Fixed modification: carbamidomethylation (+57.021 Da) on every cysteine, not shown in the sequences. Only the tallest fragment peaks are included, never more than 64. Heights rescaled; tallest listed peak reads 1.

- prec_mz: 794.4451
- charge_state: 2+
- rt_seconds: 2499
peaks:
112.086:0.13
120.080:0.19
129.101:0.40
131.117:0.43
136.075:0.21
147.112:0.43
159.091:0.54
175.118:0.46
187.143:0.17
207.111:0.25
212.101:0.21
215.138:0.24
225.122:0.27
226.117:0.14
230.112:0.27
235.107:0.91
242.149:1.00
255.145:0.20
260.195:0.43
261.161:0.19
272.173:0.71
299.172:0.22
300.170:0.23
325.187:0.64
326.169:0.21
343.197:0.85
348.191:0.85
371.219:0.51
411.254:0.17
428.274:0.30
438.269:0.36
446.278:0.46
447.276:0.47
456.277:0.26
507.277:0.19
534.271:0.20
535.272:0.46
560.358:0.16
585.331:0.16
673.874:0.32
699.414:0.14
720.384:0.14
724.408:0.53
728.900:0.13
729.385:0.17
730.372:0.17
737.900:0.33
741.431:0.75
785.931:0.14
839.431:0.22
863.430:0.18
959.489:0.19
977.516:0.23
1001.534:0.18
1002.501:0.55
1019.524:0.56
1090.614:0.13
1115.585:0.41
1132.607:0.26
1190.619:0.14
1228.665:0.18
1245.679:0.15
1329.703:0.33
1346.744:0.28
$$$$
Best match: IQTLIYDALERPR
Probability correct: 99%
Chemical formula: C71H118N20O21; Intensity explained: 58%; Bonds covered: 9 of 12; Precursor neutral mass: 1586.876 Da; Residues whose order the peaks leave open: Y6-D7, A8-E10
Fragment ions: y1+ = 175.118 | y2+ = 272.173 | y3+ = 428.274 | y6+ = 741.431 | y6++ = 371.219 | y8+ = 1019.524 | y9+ = 1132.607 | y10+ = 1245.679 | y11+ = 1346.744 | y11++ = 673.874 | y12++ = 737.900 | b2+ = 242.149 | b3+ = 343.197 | b4+ = 456.277 | y2-NH3+ = 255.145 | y6-NH3+ = 724.408 | y7-NH3+ = 839.431 | y8-NH3+ = 1002.501 | y9-NH3+ = 1115.585 | y10-NH3+ = 1228.665 | y11-NH3+ = 1329.703 | y12-H2O++ = 728.900 | y12-NH3++ = 729.385 | b2-NH3+ = 225.122 | b3-H2O+ = 325.187 | b3-NH3+ = 326.169 | b4-H2O+ = 438.269 | prec-NH3++ = 785.931 | internal-TL-CO = 187.143 | internal-QT-H2O = 212.101 | internal-TL = 215.138 | internal-QT = 230.112 | Imm-R-NH3 = 112.086 | Imm-Y = 136.075

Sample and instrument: The method of fragmentation was HCD. These are synthetic peptides, not a digest.